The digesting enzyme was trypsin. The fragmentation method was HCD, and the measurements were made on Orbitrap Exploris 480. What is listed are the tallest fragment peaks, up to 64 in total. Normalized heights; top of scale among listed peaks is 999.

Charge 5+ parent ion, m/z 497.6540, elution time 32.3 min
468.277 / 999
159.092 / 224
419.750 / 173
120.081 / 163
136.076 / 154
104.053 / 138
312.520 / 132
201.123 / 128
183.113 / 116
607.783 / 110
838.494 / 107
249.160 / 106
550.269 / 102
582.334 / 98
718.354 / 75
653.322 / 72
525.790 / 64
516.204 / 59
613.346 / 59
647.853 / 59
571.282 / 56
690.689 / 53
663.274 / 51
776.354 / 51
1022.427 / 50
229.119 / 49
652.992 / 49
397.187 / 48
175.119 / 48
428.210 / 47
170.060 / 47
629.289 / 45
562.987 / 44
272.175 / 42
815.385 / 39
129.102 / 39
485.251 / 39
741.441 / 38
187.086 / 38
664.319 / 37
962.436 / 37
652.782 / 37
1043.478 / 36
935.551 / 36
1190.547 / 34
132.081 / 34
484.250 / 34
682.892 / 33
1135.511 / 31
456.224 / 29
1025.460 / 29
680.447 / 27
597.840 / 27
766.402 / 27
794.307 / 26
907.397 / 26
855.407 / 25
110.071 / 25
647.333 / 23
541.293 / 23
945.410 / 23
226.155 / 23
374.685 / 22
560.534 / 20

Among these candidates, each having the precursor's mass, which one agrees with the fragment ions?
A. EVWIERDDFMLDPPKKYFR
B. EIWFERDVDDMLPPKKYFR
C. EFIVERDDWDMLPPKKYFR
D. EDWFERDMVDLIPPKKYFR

A fits best. Ion matches (b and y): 17 for A, 11 for B, 11 for C and 10 for D.

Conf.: very high
Ion assignments: imm(M) = 104.05, imm(F) = 120.08, imm(Y) = 136.08, imm(W) = 159.09, y1 = 175.12, a2 = 201.12, internal PK = 226.16, b2 = 229.12, y7+++ = 312.52, b3-H2O = 397.19, y6++ = 419.75, y7++ = 468.28, y3 = 485.25, internal ERDD = 516.20, y8++ = 525.79, y9++ = 582.33, y4 = 613.35, y10++ = 647.85, b10-NH3++ = 652.78, y15+++ = 652.99, y15+++ iso1 = 653.32, y16+++ = 690.69, y5 = 741.44, y6 = 838.49, y7 = 935.55, b8-H2O = 1025.46, b8 = 1043.48, b9 = 1190.55